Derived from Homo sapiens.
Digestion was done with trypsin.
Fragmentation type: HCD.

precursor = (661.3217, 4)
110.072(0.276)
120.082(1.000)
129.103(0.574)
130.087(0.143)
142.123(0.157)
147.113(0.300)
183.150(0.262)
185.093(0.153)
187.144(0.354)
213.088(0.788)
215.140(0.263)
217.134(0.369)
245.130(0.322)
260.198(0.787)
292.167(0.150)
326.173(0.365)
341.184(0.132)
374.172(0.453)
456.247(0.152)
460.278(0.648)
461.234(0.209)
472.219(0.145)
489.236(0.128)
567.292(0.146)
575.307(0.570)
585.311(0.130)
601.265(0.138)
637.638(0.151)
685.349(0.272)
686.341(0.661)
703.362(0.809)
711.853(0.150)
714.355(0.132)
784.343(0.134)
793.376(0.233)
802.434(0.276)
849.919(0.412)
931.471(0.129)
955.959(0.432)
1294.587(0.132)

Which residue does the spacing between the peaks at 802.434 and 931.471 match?
Gap: 129.037 | Match: glutamate (E) | Residue mass: 129.043

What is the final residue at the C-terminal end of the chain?
Lysine (K)

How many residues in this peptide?
Its length is 23 residues.

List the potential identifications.
ITSGPFEPDLYKSEM(ox)EVQDAELK
Match probability: 99%

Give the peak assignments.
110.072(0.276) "?"
120.082(1.000) "immonium F"
129.103(0.574) "y1-H2O"
130.087(0.143) "y1-NH3"
142.123(0.157) "?"
147.113(0.300) "y1"
183.150(0.262) "?"
185.093(0.153) "internal PD-CO"
187.144(0.354) "a2"
213.088(0.788) "internal PD"
215.140(0.263) "b2"
217.134(0.369) "internal PF-CO"
245.130(0.322) "internal PF"
260.198(0.787) "y2"
292.167(0.150) "internal YK"
326.173(0.365) "internal PDL"
341.184(0.132) "b4-H2O"
374.172(0.453) "internal PFE"
456.247(0.152) "b5"
460.278(0.648) "y4"
461.234(0.209) "?"
472.219(0.145) "?"
489.236(0.128) "internal PDLY"
567.292(0.146) "?"
575.307(0.570) "y5"
585.311(0.130) "b6-H2O"
601.265(0.138) "?"
637.638(0.151) "y16^3"
685.349(0.272) "y6-H2O"
686.341(0.661) "y6-NH3"
703.362(0.809) "y6"
711.853(0.150) "?"
714.355(0.132) "b7-H2O"
784.343(0.134) "?"
793.376(0.233) "y13^2"
802.434(0.276) "y7"
849.919(0.412) "y14^2"
931.471(0.129) "y8"
955.959(0.432) "y16^2"
1294.587(0.132) "y11"

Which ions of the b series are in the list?
b2 and b5.

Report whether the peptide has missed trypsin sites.
Number missed: 1, directly after K12.